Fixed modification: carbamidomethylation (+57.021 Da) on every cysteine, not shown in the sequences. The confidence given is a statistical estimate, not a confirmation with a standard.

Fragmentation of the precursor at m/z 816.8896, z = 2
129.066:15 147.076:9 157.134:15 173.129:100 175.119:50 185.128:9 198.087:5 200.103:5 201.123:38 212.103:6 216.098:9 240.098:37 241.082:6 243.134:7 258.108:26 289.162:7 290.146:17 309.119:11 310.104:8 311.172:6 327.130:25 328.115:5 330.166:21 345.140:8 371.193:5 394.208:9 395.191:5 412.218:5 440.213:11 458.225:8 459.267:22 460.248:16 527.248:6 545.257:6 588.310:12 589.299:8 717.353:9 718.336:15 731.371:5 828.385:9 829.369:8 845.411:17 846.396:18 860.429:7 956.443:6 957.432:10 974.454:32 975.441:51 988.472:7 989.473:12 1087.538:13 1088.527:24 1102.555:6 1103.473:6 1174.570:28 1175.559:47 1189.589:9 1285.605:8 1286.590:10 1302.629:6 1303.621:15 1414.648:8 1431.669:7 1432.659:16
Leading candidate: SIEQSIEQEEGLN(+0.98)R - moderate; alternatively SIEQSIEQ(+0.98)EEGLNR - very weak
These differ only in where the modification sits.
Source protein: Syntaxin-1A (STX1A, Q16623)
Protein positions: 95-108
Observed mass: 1631.765 Da
Assignments (top candidate): [(175.119, "y1"), (290.146, "y2"), (460.248, "y4"), (589.299, "y5"), (718.336, "y6"), (846.396, "y7"), (975.441, "y8"), (1088.527, "y9"), (1175.559, "y10"), (1303.621, "y11"), (1432.659, "y12"), (201.123, "b2"), (330.166, "b3"), (458.225, "b4"), (545.257, "b5"), (828.385, "y7-H2O"), (829.369, "y7-NH3"), (957.432, "y8-H2O"), (1285.605, "y11-H2O"), (1286.590, "y11-NH3"), (1414.648, "y12-H2O"), (440.213, "b4-H2O"), (527.248, "b5-H2O"), (173.129, "a2"), (198.087, "int QS-H2O"), (216.098, "int QS"), (240.098, "int EQ-H2O"), (243.134, "int IE"), (258.108, "int EQ"), (327.130, "int EQS-H2O"), (345.140, "int EQS"), (371.193, "int IEQ")]

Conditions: The material is from Homo sapiens. Sample details: clinical group: histologically normal; time: adult; material: frontal cortex; extract: SDS-PAGE gel protein fractionation; method: gel fractionation, LTQ Orbitrap Elite; fraction: 19. The peptides result from digestion with trypsin. Precursor fragmentation: HCD.